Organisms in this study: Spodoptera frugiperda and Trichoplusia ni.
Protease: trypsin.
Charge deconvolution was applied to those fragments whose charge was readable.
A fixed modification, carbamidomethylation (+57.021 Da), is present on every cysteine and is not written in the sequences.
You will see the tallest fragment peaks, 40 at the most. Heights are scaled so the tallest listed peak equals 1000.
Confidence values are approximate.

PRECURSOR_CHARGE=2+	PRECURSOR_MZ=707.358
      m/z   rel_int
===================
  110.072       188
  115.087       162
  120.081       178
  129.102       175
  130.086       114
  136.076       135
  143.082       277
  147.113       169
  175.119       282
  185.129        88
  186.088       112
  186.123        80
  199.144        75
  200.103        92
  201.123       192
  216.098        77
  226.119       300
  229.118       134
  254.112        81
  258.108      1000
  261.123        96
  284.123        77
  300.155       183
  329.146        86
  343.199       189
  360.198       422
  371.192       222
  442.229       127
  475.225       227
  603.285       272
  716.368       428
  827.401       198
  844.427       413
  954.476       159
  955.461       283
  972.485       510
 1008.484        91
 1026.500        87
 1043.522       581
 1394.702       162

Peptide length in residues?
A total of 13 residues.

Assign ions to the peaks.
115.09 = a2 | 143.08 = b2 | 175.12 = y1 | 185.13 = int(LA) | 186.09 = int(AN) | 200.10 = int(AQ) | 201.12 = int(DL-CO) | 229.12 = int(DL) | 258.11 = b3 | 300.16 = int(ADL) | 343.20 = a4 | 360.20 = y3 | 371.19 = b4 | 442.23 = b5 | 475.23 = y4 | 603.29 = y5 | 716.37 = y6 | 827.40 = y7-NH3 | 844.43 = y7 | 954.48 = y8-H2O | 955.46 = y8-NH3 | 972.49 = y8 | 1026.50 = y9-NH3 | 1043.52 = y9

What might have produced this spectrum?
* AADLAQQLQDANR [0.99]

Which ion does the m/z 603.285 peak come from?
m/z 603.285 = y5; the last 5 residues (QDANR), charge 1+.

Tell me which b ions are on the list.
b2, b3, b4 and b5.

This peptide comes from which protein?
Ribosome-binding protein 1 isoform X1 (LOC118275350, A0A9R0DQW3, Spodoptera frugiperda), residues 525 to 537; the same sequence is also encoded elsewhere (other genes: 1).

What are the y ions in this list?
y1, y3, y4, y5, y6, y7, y8 and y9.